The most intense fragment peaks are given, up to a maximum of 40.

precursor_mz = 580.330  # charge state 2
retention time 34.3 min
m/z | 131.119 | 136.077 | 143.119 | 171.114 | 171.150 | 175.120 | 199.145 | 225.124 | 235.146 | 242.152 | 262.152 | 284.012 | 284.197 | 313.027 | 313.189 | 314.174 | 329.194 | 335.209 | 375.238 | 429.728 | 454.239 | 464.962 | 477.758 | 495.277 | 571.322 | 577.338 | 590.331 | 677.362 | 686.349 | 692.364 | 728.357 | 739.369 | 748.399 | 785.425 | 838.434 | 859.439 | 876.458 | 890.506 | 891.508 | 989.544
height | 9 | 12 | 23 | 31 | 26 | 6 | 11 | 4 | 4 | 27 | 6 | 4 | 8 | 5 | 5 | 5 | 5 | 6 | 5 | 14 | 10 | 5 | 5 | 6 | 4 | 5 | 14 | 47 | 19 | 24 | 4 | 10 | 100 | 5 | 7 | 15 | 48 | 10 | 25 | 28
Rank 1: AVLQASSQLSR
Estimated confidence: 99%
Also possible: none
Modified residues: none
Chemical formula: C48H86N16O17
Intensity explained: 65%
Cleavages seen: 8 of 10
Measured neutral mass: 1158.645 Da
Assignments: 175.12 (y1), 262.15 (y2), 375.24 (y3), 590.33 (y5), 677.36 (y6), 748.40 (y7), 876.46 (y8), 989.54 (y9), 495.28 (y9²⁺), 171.11 (b2), 284.20 (b3), 785.43 (b8), 859.44 (y8-NH3), 429.73 (y8-H2O²⁺), 143.12 (a2), 571.32 (parent-H2O²⁺), 242.15 (int. LQ), 313.19 (int. LQA)

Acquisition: This sample is of Homo sapiens origin. How were the ions fragmented? By HCD.